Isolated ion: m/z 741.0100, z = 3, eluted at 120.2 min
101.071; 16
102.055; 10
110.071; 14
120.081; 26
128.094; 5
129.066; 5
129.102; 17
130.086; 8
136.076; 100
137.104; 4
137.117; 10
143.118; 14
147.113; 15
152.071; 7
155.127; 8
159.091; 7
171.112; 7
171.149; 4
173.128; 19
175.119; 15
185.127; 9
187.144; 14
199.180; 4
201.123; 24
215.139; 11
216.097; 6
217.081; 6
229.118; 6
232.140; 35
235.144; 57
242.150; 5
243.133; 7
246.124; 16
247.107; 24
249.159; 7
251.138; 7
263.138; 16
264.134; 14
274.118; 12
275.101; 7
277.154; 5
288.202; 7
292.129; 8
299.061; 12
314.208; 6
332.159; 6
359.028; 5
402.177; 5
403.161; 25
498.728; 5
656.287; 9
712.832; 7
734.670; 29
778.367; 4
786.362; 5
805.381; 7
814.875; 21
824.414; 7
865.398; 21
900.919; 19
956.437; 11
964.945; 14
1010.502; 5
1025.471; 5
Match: QYQATGFLWEQYSDRDGR with an M+1 precursor
Reliability: 0.90
Not ruled out: none
Molecular formula: C98H138N28O32
Matched intensity: 51%
Species: Homo sapiens
Neutral mass: 2220.008 Da (M+1 peak)
Stretches of unproven order: Q1-Y2, W9-E10, Q11-D16
Fragment assignments:
101.071; 16 "a1+"
102.055; 10 "imm E"
110.071; 14 "?"
120.081; 26 "imm F"
128.094; 5 "?"
129.066; 5 "?"
129.102; 17 "?"
130.086; 8 "?"
136.076; 100 "imm Y"
137.104; 4 "?"
137.117; 10 "?"
143.118; 14 "?"
147.113; 15 "?"
152.071; 7 "?"
155.127; 8 "?"
159.091; 7 "imm W"
171.112; 7 "?"
171.149; 4 "?"
173.128; 19 "?"
175.119; 15 "y1+"
185.127; 9 "?"
187.144; 14 "?"
199.180; 4 "?"
201.123; 24 "?"
215.139; 11 "?"
216.097; 6 "?"
217.081; 6 "?"
229.118; 6 "?"
232.140; 35 "y2+"
235.144; 57 "?"
242.150; 5 "?"
243.133; 7 "y4-H2O++"
246.124; 16 "?"
247.107; 24 "?"
249.159; 7 "?"
251.138; 7 "?"
263.138; 16 "?"
264.134; 14 "a2+"
274.118; 12 "b2-H2O+"
275.101; 7 "b2-NH3+"
277.154; 5 "?"
288.202; 7 "?"
292.129; 8 "b2+"
299.061; 12 "?"
314.208; 6 "?"
332.159; 6 "?"
359.028; 5 "?"
402.177; 5 "b3-H2O+"
403.161; 25 "b3-NH3+"
498.728; 5 "y8++"
656.287; 9 "y10++"
712.832; 7 "y11++"
734.670; 29 "prec-H2O+++"
778.367; 4 "?"
786.362; 5 "y12++"
805.381; 7 "?"
814.875; 21 "y13++"
824.414; 7 "?"
865.398; 21 "y14++"
900.919; 19 "y15++"
956.437; 11 "y16-NH3++"
964.945; 14 "y16++"
1010.502; 5 "?"
1025.471; 5 "?"

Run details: The material is from Homo sapiens. Sample details: material: prostate tissue, FFPE radical prostatectomy; method: Super-SILAC spike-in standard, Q Exactive; extract: whole cell protein extract, FASP digest, SAX fractionation. Peptides were generated by digestion with trypsin. MS2 fragmentation method: HCD.